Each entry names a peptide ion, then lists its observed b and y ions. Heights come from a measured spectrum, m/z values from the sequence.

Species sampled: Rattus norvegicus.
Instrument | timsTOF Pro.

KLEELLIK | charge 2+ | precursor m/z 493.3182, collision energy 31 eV
<pre>
260.197; 381 = y2
373.281; 475 = y3
486.365; 720 = y4
500.271; 458 = b4
613.356; 576 = b5
615.408; 542 = y5
726.440; 610 = b6
744.450; 1000 = y6
839.524; 568 = b7
857.534; 746 = y7
</pre>

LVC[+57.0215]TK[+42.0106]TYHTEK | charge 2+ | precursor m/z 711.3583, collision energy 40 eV
<pre>
213.160; 512 = b2
373.190; 651 = b3
377.203; 930 = y3
474.238; 473 = b4
514.262; 582 = y4
644.344; 364 = b5
677.325; 450 = y5
745.391; 419 = b6
778.373; 837 = y6
908.455; 589 = b7
948.479; 357 = y7
1045.514; 450 = b8
1049.526; 938 = y8
1209.557; 1000 = y9
1308.625; 542 = y10
</pre>

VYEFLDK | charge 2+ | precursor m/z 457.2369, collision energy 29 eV
<pre>
262.140; 652 = y2
263.139; 298 = b2
375.224; 1000 = y3
522.292; 730 = y4
651.335; 865 = y5
652.334; 979 = b5
767.361; 362 = b6
814.398; 958 = y6
</pre>

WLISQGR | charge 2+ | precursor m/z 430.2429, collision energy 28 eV
<pre>
300.171; 208 = b2
360.199; 208 = y3
447.231; 749 = y4
560.315; 1000 = y5
673.399; 769 = y6
</pre>

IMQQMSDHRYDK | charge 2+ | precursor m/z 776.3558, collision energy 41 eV
<pre>
262.140; 941 = y2
373.190; 547 = b3
425.203; 438 = y3
501.249; 1000 = b4
581.304; 503 = y4
632.289; 562 = b5
718.363; 781 = y5
719.321; 438 = b6
833.390; 372 = y6
834.348; 562 = b7
920.422; 255 = y7
971.407; 153 = b8
1051.463; 715 = y8
1179.521; 372 = y9
1307.580; 372 = y10
</pre>

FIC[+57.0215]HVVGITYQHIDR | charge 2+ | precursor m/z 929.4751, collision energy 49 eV
<pre>
290.146; 1000 = y2
558.249; 612 = b4
657.318; 647 = b5
756.386; 553 = b6
813.408; 541 = b7
831.411; 553 = y6
926.492; 435 = b8
932.458; 800 = y7
1045.542; 129 = y8
1102.564; 494 = y9
1201.632; 294 = y10
1437.760; 529 = y12
</pre>

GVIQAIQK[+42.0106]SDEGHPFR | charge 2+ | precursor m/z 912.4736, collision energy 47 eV
<pre>
270.181; 437 = b3
398.240; 249 = b4
419.240; 1000 = y3
469.277; 386 = b5
556.299; 279 = y4
582.361; 300 = b6
613.320; 685 = y5
710.420; 102 = b7
742.363; 371 = y6
857.390; 868 = y7
880.525; 345 = b8
944.422; 315 = y8
1082.584; 51 = b10
1114.528; 213 = y9
1211.627; 157 = b11
1242.586; 223 = y10
1268.648; 122 = b12
1355.670; 193 = y11
1405.707; 228 = b13
1426.707; 102 = y12
1554.766; 46 = y13
</pre>

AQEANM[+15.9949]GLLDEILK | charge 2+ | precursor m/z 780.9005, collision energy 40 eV
<pre>
200.103; 653 = b2
260.197; 382 = y2
329.146; 1000 = b3
400.183; 562 = b4
514.226; 368 = b5
1047.575; 458 = y9
1161.618; 326 = y10
1232.656; 465 = y11
1361.698; 326 = y12
</pre>

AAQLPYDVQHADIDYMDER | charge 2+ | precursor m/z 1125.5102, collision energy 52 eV
<pre>
271.140; 1000 = b3
384.224; 449 = b4
828.319; 449 = y6
858.436; 936 = b8
986.494; 590 = b9
1309.617; 808 = b12
</pre>

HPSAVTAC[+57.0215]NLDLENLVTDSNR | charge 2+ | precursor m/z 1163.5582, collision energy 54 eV
<pre>
235.119; 1000 = b2
322.151; 625 = b3
491.221; 602 = y4
492.257; 670 = b5
592.269; 977 = y5
593.304; 455 = b6
664.341; 284 = b7
691.337; 420 = y6
824.372; 750 = b8
938.415; 250 = b9
1047.506; 375 = y9
1160.591; 307 = y10
1166.526; 102 = b11
</pre>